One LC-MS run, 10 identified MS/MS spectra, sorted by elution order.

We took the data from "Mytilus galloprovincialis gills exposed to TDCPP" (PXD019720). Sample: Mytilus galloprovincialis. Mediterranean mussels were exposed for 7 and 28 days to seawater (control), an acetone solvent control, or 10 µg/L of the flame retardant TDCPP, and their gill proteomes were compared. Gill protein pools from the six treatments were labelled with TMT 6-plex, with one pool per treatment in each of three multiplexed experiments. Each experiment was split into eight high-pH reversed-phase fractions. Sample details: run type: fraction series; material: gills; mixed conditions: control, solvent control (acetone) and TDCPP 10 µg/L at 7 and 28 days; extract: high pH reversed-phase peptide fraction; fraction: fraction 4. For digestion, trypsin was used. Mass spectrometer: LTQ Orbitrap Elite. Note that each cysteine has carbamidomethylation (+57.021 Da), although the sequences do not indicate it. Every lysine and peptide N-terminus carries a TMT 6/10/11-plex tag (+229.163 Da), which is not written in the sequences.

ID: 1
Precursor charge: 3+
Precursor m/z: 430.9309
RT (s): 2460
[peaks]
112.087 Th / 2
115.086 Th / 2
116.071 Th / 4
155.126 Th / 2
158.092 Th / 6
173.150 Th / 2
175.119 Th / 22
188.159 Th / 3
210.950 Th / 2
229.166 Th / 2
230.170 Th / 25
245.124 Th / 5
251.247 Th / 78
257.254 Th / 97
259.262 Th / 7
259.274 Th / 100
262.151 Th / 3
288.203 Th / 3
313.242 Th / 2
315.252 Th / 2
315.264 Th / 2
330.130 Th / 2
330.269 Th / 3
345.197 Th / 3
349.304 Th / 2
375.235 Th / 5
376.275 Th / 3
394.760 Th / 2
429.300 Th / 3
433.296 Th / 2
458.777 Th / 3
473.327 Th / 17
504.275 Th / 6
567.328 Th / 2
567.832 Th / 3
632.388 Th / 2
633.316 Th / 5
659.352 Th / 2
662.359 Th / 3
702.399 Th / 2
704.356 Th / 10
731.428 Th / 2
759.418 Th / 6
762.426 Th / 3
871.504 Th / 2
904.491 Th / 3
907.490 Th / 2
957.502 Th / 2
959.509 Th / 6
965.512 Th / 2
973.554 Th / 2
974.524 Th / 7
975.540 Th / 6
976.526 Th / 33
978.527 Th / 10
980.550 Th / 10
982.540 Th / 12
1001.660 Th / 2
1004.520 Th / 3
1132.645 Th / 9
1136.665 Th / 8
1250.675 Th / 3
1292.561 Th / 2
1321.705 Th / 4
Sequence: KAEELSR, probability 90%
Elemental formula: C50[13C]8H101N13[15N]2O17; Matched intensity: 15%; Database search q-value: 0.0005; Observed mass: 1289.771 Da; Order not shown by the fragments: none
Peak labels:
mz,ion
230.170,cleaved tag
175.119,y1
704.356,y6
158.092,y1-NH3
504.275,y4
375.235,y3
633.316,y5
245.124,y2-NH3
458.777,b4++
262.151,y2
112.087,R-NH3 immonium

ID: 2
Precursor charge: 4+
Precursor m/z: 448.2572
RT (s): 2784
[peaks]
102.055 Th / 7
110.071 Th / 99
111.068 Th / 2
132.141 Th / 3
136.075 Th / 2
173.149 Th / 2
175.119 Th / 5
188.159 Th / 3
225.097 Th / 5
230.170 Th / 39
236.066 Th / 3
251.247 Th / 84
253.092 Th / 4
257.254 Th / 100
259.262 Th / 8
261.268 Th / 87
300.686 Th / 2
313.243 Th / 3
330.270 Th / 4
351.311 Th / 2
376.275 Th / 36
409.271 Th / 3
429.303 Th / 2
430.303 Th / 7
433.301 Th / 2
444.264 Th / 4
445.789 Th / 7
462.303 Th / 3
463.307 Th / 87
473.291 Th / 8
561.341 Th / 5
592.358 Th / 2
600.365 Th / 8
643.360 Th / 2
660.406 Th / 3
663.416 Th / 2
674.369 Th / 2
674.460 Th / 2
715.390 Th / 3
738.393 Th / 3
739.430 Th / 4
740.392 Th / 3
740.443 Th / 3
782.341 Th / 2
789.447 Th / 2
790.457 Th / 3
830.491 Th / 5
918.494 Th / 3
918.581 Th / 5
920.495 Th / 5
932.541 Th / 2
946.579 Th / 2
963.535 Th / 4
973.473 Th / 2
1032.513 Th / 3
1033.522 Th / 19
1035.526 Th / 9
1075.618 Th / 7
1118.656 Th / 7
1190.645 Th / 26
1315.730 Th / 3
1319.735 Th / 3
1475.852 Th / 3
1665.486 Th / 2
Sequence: KMVEEDHSK, probability 99%
Elemental formula: C69[13C]12H135N16[15N]3O23S; Matched intensity: 42%; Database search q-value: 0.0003; Observed mass: 1789.000 Da; Order not shown by the fragments: K1-V3
Peak labels:
mz,ion
110.071,H immonium
463.307,y2
230.170,cleaved tag
376.275,y1
1190.645,b6
600.365,y3
1075.618,b5
102.055,E immonium
918.581,a4
409.271,b3++
715.390,y4
946.579,b4
300.686,y3++
973.473,y6

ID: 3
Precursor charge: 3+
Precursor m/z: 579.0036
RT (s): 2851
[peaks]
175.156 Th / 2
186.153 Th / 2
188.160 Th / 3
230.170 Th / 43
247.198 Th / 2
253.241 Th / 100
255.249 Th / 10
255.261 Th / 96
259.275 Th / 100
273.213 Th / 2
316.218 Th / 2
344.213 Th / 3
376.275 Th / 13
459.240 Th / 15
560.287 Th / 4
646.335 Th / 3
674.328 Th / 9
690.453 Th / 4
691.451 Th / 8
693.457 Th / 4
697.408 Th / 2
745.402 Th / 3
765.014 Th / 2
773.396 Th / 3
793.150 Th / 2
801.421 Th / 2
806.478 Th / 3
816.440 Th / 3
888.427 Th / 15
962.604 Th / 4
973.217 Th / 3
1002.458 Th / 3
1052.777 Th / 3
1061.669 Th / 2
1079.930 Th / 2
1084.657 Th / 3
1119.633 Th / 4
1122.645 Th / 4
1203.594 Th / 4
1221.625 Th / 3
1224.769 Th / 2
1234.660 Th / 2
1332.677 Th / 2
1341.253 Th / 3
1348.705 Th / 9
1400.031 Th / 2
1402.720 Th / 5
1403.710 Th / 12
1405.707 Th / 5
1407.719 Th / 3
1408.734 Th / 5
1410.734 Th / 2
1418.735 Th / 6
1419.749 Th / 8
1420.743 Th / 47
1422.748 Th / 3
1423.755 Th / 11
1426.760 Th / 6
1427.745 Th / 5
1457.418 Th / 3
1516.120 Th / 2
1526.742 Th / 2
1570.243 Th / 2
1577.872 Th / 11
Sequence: NDTNVDNKK, probability 90%
Elemental formula: C65[13C]12H130N17[15N]3O24; Matched intensity: 19%; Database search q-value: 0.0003; Observed mass: 1733.989 Da; Order not shown by the fragments: none
Peak labels:
mz,ion
230.170,cleaved tag
888.427,b6
459.240,b2
376.275,y1
674.328,b4
560.287,b3
962.604,y4
773.396,b5
646.335,a4
344.213,b1
745.402,a5
1002.458,b7
1061.669,y5
316.218,a1

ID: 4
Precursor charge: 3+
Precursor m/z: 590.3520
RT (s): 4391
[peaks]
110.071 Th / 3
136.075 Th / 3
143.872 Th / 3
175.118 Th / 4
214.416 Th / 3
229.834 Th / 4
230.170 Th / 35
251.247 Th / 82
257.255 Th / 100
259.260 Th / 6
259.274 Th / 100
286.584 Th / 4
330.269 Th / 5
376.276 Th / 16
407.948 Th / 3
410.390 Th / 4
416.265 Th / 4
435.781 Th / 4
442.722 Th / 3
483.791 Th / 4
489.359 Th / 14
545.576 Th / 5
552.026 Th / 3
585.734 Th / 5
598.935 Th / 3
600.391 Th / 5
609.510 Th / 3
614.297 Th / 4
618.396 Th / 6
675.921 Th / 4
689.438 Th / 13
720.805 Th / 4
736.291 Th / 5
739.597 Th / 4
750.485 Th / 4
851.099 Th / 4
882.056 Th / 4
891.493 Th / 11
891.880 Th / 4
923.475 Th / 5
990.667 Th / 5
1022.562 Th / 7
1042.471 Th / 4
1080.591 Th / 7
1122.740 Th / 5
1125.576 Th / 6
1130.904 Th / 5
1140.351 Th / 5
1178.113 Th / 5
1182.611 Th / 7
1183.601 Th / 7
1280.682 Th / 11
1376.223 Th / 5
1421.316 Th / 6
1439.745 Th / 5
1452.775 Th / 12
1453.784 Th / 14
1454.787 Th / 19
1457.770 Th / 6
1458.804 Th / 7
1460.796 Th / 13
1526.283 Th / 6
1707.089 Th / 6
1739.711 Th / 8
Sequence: KYQSDAELK, probability 90%
Elemental formula: C71[13C]12H136N15[15N]3O23; Matched intensity: 20%; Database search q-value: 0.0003; Observed mass: 1768.034 Da; Order not shown by the fragments: S4-D5
Peak labels:
mz,ion
230.170,cleaved tag
376.276,y1
489.359,y2
689.438,y4
1280.682,b7
891.493,y6
1182.611,y8
1080.591,b5
618.396,y3
600.391,y3-H2O
750.485,b2
136.075,Y immonium

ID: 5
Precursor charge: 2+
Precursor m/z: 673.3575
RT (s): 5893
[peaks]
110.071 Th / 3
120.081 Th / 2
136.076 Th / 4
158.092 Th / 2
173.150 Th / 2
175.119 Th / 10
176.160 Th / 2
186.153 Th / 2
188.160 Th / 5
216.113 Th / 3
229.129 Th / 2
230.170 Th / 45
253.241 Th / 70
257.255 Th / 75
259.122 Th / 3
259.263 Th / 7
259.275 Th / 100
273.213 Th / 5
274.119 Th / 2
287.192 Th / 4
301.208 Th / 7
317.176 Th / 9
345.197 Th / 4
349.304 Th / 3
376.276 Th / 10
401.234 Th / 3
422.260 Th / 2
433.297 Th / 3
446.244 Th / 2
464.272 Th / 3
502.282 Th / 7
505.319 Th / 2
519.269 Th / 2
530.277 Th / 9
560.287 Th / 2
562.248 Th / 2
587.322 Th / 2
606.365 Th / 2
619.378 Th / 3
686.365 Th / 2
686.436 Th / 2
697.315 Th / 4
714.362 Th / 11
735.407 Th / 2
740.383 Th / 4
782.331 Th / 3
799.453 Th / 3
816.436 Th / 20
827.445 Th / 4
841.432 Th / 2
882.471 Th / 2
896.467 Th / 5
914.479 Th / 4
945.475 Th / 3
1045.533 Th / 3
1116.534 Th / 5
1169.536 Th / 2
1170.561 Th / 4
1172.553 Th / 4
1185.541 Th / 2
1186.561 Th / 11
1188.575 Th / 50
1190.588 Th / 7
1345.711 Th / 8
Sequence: GNEPSISWAR, probability 90%
Elemental formula: C56[13C]4H93N16[15N]O18; Matched intensity: 24%; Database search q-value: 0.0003; Observed mass: 1344.700 Da; Order not shown by the fragments: P4-S5, W8-A9
Peak labels:
mz,ion
230.170,cleaved tag
816.436,y7
714.362,b5
175.119,y1
530.277,b3
1345.711,prec
502.282,a3
896.467,b7-H2O
827.445,b6
914.479,b7
287.192,b1
799.453,a6
945.475,y8
401.234,b2
229.129,y2-NH3
686.365,a5
158.092,y1-NH3
519.269,y4

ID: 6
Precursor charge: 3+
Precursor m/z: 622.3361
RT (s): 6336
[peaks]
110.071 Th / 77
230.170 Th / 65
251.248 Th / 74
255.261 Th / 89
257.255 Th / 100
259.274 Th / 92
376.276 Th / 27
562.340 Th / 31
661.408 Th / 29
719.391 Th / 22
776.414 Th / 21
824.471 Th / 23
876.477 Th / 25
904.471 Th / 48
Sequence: LFNDGQHYVGEK, probability 99%
Elemental formula: C79[13C]8H131N19[15N]2O24; Matched intensity: 51%; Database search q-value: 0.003; Observed mass: 1863.986 Da; Order not shown by the fragments: L1-D4, G10-E11
Peak labels:
mz,ion
110.071,H immonium
230.170,cleaved tag
904.471,b6
562.340,y3
661.408,y4
376.276,y1
876.477,a6
824.471,y5
719.391,b4
776.414,b5

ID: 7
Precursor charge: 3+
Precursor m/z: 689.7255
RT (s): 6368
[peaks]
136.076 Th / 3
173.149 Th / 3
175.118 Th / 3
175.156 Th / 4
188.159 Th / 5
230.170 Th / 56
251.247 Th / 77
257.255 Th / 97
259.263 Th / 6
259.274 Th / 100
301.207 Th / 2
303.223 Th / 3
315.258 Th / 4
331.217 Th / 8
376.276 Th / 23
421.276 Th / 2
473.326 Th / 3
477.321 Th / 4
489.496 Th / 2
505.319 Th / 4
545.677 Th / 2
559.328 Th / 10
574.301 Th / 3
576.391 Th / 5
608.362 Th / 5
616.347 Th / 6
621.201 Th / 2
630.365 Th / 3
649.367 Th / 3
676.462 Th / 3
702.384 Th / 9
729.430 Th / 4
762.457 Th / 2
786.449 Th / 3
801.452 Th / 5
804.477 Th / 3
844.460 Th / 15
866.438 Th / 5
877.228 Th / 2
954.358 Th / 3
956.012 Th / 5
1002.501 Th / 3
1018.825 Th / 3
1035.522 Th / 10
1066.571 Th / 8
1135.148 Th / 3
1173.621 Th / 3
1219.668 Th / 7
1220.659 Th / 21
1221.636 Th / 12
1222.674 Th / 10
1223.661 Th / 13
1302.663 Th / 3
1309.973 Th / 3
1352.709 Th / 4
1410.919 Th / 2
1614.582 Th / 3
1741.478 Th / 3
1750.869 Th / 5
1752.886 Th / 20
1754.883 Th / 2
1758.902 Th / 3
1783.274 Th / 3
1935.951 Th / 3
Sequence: TLDAVDKEEMTK, probability 90%
Elemental formula: C81[13C]12H158N17[15N]3O29S; Matched intensity: 21%; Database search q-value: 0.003; Observed mass: 2066.155 Da; Order not shown by the fragments: L2-D3
Peak labels:
mz,ion
230.170,cleaved tag
376.276,y1
844.460,b6
559.328,b3
331.217,b1
608.362,y3
866.438,y5
729.430,b5
477.321,y2
303.223,a1
630.365,b4

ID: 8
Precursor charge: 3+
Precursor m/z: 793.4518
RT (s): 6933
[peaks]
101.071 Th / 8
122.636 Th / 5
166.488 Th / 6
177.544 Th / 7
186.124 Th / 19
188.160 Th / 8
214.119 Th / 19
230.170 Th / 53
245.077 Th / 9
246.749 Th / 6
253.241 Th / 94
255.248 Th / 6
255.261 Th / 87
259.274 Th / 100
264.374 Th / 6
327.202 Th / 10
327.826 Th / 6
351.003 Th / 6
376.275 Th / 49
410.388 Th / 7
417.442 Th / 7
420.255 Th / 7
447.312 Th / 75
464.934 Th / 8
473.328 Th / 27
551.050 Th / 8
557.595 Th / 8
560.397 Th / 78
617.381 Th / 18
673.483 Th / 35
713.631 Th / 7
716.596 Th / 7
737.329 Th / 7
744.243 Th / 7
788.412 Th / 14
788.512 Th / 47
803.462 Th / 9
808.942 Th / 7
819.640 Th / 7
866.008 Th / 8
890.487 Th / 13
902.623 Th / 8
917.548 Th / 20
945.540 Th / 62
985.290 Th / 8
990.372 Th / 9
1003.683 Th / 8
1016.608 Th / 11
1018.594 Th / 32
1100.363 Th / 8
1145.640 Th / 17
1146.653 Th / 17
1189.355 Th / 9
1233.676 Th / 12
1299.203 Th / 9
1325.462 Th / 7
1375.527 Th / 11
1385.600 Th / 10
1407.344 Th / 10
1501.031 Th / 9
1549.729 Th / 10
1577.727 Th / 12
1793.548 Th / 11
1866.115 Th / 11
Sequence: KNEDVTSQTEDILAK, probability 99%
Elemental formula: C94[13C]12H179N22[15N]3O35; Matched intensity: 41%; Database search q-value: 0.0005; Observed mass: 2377.334 Da; Order not shown by the fragments: K1-D4, V5-T6
Peak labels:
mz,ion
560.397,y3
447.312,y2
945.540,b4
230.170,cleaved tag
376.275,y1
788.512,y5
673.483,y4
1018.594,y7
917.548,y6
1146.653,y8
1145.640,b6
1233.676,y9
101.071,Q immonium

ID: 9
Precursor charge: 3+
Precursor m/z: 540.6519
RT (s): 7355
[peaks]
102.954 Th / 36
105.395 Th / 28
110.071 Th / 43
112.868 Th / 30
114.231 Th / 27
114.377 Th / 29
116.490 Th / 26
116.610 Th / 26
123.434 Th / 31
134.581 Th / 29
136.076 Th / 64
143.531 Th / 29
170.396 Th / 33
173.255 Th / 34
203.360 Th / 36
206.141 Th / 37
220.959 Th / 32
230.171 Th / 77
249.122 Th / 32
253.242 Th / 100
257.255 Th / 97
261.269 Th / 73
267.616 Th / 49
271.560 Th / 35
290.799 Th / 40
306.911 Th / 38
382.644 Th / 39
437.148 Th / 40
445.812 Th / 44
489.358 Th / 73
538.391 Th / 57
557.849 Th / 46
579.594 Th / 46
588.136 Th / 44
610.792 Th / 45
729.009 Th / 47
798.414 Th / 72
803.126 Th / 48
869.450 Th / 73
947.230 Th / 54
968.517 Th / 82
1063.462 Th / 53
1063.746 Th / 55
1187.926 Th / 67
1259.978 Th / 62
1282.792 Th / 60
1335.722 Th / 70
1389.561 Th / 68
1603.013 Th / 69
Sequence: VQPDEAVYLK, probability 90%
Elemental formula: C69[13C]8H124N14[15N]2O21; Matched intensity: 18%; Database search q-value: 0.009; Observed mass: 1618.934 Da; Order not shown by the fragments: V1-E5, L9-K10
Peak labels:
mz,ion
968.517,b7
230.171,cleaved tag
489.358,y2
869.450,b6
798.414,b5
136.076,Y immonium

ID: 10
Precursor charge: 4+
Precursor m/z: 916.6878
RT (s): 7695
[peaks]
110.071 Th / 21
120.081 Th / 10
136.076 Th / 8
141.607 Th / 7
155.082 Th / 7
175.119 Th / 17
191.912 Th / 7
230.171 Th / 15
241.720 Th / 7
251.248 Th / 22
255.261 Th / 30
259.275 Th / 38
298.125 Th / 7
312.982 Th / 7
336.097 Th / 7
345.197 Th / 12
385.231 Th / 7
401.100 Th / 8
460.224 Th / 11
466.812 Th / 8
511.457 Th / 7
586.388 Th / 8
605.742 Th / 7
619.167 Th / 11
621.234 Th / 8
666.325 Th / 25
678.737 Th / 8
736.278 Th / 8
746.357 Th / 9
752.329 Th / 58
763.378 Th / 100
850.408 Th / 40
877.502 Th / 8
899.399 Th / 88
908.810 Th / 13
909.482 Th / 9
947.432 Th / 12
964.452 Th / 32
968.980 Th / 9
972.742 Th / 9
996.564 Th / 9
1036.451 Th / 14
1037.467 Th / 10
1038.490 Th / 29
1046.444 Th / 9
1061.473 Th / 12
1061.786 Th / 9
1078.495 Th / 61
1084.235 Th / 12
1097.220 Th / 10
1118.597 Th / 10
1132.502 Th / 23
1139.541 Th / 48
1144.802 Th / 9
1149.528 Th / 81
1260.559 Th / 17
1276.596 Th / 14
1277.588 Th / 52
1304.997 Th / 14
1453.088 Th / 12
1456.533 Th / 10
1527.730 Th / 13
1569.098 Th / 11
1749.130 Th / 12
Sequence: DDYEFHTGKSEYEDVLQANNSPSTMTAR, probability 90%
Elemental formula: C151[13C]8H241N39[15N]2O56S; Matched intensity: 59%; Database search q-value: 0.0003; Observed mass: 3662.722 Da; Order not shown by the fragments: Y3-E4, T7-L16, S23-A27
Peak labels:
mz,ion
763.378,y7
899.399,b5
1149.528,y11
1078.495,y10
752.329,b4
1277.588,y12
850.408,y8
964.452,y9
666.325,y6
1132.502,y11-NH3
110.071,H immonium
175.119,y1
1260.559,y12-NH3
230.171,cleaved tag
1036.451,b6
345.197,b1
947.432,y9-NH3
1061.473,y10-NH3
460.224,b2
120.081,F immonium
746.357,y7-NH3
136.076,Y immonium